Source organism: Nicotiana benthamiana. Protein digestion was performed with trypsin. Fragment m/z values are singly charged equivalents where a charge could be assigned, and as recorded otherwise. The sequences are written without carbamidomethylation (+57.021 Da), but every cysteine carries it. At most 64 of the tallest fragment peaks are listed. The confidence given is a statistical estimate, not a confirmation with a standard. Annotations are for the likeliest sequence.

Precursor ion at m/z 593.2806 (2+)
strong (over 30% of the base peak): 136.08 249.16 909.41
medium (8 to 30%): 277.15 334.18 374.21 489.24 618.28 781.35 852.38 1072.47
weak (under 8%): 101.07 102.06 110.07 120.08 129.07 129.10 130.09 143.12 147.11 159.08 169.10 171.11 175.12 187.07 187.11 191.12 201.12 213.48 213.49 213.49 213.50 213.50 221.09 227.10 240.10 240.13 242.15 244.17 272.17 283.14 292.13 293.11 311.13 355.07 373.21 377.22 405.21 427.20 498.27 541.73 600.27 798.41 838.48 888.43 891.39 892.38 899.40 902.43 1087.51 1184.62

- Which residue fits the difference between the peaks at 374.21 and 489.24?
  Observed difference: 115.03. Matching residue: aspartate (D). Residue mass: 115.03.

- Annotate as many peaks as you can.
  101.07 [Q immonium], 102.06 [E immonium], 129.07 [internal GA], 136.08 [Y immonium], 159.08 [internal DA-CO], 175.12 [y1], 187.07 [internal DA], 221.09 [internal YG], 249.16 [a2], 277.15 [b2], 292.13 [internal YGA], 293.11 [internal YE], 334.18 [b3], 374.21 [y3], 377.22 [a4], 405.21 [b4], 489.24 [y4], 600.27 [y5-H2O], 618.28 [y5], 781.35 [y6], 852.38 [y7], 891.39 [y8-H2O], 892.38 [y8-NH3], 909.41 [y8], 1072.47 [y9]

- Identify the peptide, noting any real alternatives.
  LYGAYEDAQR
Confidence: confident, 99%
Also possible: none in contention

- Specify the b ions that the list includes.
  b2, b3 and b4.

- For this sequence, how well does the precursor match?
  The computed m/z is 593.2804; the error is therefore +0.4 ppm.

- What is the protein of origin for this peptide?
  Uncharacterized protein isoform X1 (LOC107813705, A0A1S4C0B2, Nicotiana tabacum), residues 399 to 408; it is shared, with other genes numbering 1.

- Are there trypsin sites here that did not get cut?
  No missed cleavages.